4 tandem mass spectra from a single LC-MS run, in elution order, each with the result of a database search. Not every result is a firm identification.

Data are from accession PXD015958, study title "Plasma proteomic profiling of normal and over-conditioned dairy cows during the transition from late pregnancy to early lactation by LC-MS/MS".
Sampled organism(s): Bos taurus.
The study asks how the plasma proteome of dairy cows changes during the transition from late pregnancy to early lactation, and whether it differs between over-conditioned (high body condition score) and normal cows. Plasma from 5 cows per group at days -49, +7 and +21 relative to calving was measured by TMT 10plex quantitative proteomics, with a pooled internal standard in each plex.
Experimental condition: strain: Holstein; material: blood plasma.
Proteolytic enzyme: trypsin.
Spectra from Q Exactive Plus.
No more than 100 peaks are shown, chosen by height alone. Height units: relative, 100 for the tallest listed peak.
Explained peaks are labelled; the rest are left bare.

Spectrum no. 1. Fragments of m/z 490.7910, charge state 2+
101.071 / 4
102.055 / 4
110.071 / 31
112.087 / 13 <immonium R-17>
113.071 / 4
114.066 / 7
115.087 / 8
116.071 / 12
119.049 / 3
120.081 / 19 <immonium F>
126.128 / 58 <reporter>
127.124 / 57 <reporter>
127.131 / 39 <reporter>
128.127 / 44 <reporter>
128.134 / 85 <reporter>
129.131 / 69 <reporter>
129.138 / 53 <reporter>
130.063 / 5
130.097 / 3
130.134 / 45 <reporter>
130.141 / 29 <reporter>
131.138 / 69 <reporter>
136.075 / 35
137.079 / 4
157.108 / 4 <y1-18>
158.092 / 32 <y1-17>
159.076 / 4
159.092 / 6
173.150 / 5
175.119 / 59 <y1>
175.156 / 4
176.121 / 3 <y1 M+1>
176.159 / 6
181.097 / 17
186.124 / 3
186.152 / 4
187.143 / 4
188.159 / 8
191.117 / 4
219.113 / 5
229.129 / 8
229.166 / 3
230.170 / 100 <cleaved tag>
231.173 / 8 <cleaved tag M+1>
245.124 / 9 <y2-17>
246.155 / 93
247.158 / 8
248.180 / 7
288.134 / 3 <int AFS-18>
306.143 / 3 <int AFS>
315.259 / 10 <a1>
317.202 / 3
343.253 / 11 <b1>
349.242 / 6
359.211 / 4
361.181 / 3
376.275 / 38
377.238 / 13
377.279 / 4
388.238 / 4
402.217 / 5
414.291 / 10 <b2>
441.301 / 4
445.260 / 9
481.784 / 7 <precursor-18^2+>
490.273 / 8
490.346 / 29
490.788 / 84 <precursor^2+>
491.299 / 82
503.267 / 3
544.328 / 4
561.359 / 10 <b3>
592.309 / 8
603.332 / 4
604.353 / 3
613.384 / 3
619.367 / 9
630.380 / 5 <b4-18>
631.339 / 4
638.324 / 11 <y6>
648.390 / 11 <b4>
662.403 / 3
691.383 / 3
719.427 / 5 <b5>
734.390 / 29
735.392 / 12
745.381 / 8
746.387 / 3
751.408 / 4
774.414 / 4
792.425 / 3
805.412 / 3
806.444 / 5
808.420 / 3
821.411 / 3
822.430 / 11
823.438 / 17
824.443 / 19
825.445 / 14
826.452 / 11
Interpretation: (+229.16)-IAFSASR (80%)

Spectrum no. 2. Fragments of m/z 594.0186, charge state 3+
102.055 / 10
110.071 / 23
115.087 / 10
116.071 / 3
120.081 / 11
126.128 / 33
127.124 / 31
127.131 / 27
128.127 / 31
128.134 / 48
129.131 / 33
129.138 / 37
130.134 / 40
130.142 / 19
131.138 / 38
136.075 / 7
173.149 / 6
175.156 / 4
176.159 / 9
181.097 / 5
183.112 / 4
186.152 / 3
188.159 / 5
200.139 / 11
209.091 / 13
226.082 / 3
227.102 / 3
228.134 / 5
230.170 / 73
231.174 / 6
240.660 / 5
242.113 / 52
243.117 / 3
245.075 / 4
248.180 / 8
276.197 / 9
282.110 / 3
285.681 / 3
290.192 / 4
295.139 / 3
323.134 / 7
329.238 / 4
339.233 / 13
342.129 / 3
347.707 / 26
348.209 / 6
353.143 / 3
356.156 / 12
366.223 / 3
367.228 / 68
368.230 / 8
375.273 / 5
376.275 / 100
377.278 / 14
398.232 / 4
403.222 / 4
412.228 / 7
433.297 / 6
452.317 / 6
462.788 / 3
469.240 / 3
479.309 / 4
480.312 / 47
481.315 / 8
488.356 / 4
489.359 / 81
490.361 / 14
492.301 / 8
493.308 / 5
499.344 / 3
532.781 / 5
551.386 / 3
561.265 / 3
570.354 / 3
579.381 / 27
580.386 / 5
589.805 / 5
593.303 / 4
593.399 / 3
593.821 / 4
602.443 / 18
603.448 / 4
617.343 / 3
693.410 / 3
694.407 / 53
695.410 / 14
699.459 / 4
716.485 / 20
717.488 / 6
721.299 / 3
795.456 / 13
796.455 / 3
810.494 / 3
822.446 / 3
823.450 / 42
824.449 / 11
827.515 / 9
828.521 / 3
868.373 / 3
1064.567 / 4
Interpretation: no reliable match

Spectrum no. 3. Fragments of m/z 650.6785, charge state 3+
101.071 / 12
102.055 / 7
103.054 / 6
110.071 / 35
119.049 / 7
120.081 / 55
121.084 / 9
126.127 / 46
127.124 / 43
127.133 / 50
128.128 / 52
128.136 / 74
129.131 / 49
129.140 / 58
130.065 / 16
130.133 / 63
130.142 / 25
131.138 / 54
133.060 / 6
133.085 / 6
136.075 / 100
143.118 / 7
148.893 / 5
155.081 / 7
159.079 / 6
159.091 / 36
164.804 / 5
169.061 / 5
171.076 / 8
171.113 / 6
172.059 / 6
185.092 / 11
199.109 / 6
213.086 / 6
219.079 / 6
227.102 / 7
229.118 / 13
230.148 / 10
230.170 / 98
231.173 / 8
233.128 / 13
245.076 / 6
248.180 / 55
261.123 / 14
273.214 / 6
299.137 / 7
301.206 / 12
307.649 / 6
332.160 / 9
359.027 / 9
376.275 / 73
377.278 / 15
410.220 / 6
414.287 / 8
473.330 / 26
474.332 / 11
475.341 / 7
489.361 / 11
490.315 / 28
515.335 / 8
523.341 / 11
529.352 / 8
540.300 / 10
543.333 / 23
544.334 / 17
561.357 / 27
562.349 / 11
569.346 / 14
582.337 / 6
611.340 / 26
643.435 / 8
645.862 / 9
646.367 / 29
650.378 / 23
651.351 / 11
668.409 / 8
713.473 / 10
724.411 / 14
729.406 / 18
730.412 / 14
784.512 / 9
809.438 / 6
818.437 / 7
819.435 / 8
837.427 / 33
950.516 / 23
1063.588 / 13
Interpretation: no reliable match

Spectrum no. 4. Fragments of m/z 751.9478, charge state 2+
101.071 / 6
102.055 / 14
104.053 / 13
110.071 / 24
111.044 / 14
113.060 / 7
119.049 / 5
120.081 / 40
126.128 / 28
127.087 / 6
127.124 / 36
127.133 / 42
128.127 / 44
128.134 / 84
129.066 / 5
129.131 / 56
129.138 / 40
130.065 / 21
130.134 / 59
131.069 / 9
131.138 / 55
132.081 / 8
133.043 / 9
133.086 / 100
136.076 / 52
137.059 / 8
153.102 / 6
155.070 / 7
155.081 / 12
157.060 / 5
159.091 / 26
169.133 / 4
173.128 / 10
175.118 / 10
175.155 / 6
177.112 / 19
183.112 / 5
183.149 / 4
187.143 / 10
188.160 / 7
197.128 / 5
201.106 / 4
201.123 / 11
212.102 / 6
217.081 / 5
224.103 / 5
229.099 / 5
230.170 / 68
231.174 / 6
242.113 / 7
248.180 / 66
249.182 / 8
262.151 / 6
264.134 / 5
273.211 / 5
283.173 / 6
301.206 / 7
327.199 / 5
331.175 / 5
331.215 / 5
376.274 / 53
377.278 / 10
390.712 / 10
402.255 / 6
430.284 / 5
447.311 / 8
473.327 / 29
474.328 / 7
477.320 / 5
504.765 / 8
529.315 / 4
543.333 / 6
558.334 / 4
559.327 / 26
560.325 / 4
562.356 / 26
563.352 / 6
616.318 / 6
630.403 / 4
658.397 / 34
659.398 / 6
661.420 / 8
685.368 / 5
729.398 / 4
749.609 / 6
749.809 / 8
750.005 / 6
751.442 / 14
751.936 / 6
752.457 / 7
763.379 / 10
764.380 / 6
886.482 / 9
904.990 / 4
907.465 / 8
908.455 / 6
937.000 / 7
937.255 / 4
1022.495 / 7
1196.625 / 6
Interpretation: no confident match